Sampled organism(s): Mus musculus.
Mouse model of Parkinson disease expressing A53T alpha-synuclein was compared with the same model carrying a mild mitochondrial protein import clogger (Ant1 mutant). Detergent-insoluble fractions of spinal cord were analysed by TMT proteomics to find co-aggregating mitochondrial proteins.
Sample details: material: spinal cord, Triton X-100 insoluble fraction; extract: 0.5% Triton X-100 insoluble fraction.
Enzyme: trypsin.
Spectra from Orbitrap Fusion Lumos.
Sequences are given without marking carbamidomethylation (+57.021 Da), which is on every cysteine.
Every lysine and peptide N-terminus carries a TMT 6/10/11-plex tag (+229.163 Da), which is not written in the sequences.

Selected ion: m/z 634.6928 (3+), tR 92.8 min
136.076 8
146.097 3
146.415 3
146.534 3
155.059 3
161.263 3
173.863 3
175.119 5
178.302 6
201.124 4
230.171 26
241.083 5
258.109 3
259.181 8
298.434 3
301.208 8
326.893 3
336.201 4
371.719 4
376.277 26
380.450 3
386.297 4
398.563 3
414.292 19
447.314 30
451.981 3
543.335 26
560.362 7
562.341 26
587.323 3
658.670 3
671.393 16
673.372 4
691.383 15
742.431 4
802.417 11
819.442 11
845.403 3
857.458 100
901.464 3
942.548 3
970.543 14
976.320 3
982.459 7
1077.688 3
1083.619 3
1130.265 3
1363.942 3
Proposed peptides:
- AIEQADLLQEDAK (99%)
Mods: only the fixed ones
Formula: C77[13C]8H142N18[15N]2O28
Precursor mass error: +2.8 ppm
Explained intensity: 75%
Backbone bonds with an ion: 12 of 12
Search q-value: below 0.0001
Source protein: AP-1 complex subunit sigma-2 (Ap1s2, Q9DB50)
Taxon: Mus musculus
Measured neutral mass: 1901.057 Da
Order taken from the database: none
Marked peaks:
mz,ion
857.458,b6
447.314,y2
543.335,b3
376.277,y1
230.171,whole tag
562.341,y3
414.292,b2
671.393,b4
691.383,y4
970.543,b7
819.442,y5
802.417,y5-NH3
301.208,b1
742.431,b5
386.297,a2
673.372,y4-H2O
1083.619,b8
942.548,a7
258.109,int(EQ)